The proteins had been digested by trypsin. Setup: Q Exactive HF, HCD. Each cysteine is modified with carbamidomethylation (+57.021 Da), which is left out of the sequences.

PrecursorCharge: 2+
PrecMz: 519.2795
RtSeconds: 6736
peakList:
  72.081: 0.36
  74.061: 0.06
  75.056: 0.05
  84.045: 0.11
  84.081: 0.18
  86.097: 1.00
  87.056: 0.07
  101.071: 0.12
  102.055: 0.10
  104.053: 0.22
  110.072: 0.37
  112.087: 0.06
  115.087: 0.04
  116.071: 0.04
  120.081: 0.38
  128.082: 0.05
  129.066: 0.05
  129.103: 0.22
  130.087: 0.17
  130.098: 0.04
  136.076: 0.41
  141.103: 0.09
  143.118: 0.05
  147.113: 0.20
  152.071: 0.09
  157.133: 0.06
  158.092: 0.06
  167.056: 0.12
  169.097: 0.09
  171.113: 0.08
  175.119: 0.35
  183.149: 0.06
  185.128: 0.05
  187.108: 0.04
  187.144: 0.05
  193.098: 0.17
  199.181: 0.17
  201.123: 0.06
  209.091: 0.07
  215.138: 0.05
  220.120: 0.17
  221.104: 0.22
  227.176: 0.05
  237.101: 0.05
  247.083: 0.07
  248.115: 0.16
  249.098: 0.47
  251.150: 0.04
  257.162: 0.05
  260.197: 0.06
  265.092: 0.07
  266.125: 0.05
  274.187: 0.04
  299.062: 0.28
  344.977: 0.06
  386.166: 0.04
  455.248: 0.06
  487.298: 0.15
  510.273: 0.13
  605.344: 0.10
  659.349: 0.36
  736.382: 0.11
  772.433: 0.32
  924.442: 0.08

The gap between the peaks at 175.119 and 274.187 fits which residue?
The step is 99.068; valine (V) has residue mass 99.068 and matches it.

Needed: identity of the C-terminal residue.
Arginine (R).

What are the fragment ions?
175.119 [y1 +R] | 274.187 [y2 +V] | 487.298 [y4 +NV] | 659.349 [y6 +GD] | 772.433 [y7 +L] | 455.248 [y8²⁺ +H] | 266.125 [b2 +QH] | 158.092 [y1-NH3] | 257.162 [y2-NH3] | 248.115 [b2-H2O] | 249.098 [b2-NH3] | 101.071 [a1] | 510.273 [p-H2O²⁺] | 143.118 [internal LG-CO] | 171.113 [internal LG] | 251.150 [internal HL] | 386.166 [internal GDNV] | 72.081 [Imm-V] | 84.045 [Imm-Q-NH3] | 86.097 [Imm-L/I] | 87.056 [Imm-N] | 110.072 [Imm-H] | 112.087 [Imm-R-NH3]

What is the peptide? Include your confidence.
1. QHLGDNVVR 0.99

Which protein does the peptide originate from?
ATP synthase subunit beta, mitochondrial (atp-2, P46561, Caenorhabditis elegans), residues 110 to 118.